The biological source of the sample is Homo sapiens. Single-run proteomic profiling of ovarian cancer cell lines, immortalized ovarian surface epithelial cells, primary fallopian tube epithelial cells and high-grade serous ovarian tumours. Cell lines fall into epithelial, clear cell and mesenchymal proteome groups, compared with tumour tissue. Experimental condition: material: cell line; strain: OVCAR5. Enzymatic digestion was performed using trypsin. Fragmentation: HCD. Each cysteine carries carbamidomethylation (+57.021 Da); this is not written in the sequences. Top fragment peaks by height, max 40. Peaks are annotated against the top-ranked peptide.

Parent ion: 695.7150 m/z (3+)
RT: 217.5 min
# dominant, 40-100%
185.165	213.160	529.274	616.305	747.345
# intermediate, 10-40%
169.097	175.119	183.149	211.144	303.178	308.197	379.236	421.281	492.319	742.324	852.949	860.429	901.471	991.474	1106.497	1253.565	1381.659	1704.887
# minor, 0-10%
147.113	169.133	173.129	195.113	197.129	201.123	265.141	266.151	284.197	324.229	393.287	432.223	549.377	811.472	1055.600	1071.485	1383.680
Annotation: [(169.097, "internal-AP"), (175.119, "y1"), (183.149, "internal-PL-CO"), (185.165, "a2"), (195.113, "internal-PP"), (211.144, "internal-PL"), (213.160, "b2"), (265.141, "y5++"), (266.151, "internal-APP"), (284.197, "b3"), (303.178, "y3"), (308.197, "internal-PPL"), (324.229, "internal-PLI"), (379.236, "internal-IAPP"), (421.281, "internal-PPLI"), (432.223, "y4"), (529.274, "y5"), (549.377, "internal-PPLIK"), (616.305, "y6"), (747.345, "y7"), (852.949, "y15++"), (860.429, "y8"), (901.471, "y16++"), (991.474, "y9"), (1106.497, "y10"), (1253.565, "y11"), (1381.659, "y12"), (1704.887, "y15")]
Rank 1: VIAPPLIKFDMLMSPEGAR
Estimated confidence: 99%
Modified residues: none | Chemical formula: C95H157N23O25S2 | Monoisotopic mass: 2084.1162 Da | Mass error: +3.3 ppm | Share of listed intensity explained: 86% | Cleavages seen: 14 of 18 | Measured neutral mass: 2084.123 Da | Residues whose order the peaks leave open: V1-I2, P5-I7, G17-A18